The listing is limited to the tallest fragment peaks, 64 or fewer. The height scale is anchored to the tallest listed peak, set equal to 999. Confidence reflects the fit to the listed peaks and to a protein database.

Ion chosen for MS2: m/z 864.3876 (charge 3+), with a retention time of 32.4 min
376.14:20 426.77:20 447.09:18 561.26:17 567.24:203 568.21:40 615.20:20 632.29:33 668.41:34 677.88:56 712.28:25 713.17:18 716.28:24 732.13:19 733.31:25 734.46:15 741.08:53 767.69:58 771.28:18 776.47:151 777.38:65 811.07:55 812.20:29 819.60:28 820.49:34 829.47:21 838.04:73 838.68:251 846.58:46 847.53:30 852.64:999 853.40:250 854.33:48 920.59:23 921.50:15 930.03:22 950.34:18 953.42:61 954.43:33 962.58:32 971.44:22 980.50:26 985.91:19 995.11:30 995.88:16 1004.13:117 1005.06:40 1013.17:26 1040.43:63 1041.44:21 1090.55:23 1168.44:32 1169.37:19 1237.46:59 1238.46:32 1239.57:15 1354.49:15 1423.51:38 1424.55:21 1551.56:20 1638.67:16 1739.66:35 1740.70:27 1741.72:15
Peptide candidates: {"MMIANATGC(+57.02)SSIWGASTPSTPYC(+57.02)K": "99%"}
Elemental formula: C109H171N29O36S4
Mass error: +3.3 ppm
Intensity explained: 66%
Species: Eubacterium limosum
Explained peaks: 567.24 -> y4 | 668.41 -> y5 | 852.64 -> y7 | 426.77 -> y7(2+) | 953.42 -> y8 | 1040.43 -> y9 | 1168.44 -> y11 | 1354.49 -> y12 | 677.88 -> y12(2+) | 930.03 -> y17(2+) | 980.50 -> y18(2+) | 376.14 -> b3 | 561.26 -> b5 | 632.29 -> b6 | 733.31 -> b7 | 950.34 -> b9 | 1237.46 -> b12 | 1423.51 -> b13 | 712.28 -> b13(2+) | 741.08 -> b14(2+) | 1551.56 -> b15 | 776.47 -> b15(2+) | 1638.67 -> b16 | 1739.66 -> b17 | 962.58 -> b19(2+) | 1013.17 -> b20(2+) | 971.44 -> y18-H2O(2+) | 615.20 -> b6-NH3 | 716.28 -> b7-NH3 | 1004.13 -> b20-H2O(2+) | 568.21 -> y4 isotope | 734.46 -> b7 isotope | 954.43 -> y8 isotope | 1041.44 -> y9 isotope | 1169.37 -> y11 isotope | 1238.46 -> b12 isotope | 1424.55 -> b13 isotope | 1740.70 -> b17 isotope

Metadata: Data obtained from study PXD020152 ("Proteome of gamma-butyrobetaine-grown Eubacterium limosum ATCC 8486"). The sample derives from Eubacterium limosum. The peptides come from proteins digested with trypsin. MS/MS acquired on Orbitrap Fusion. Fragment tolerance: 0.5 m/z.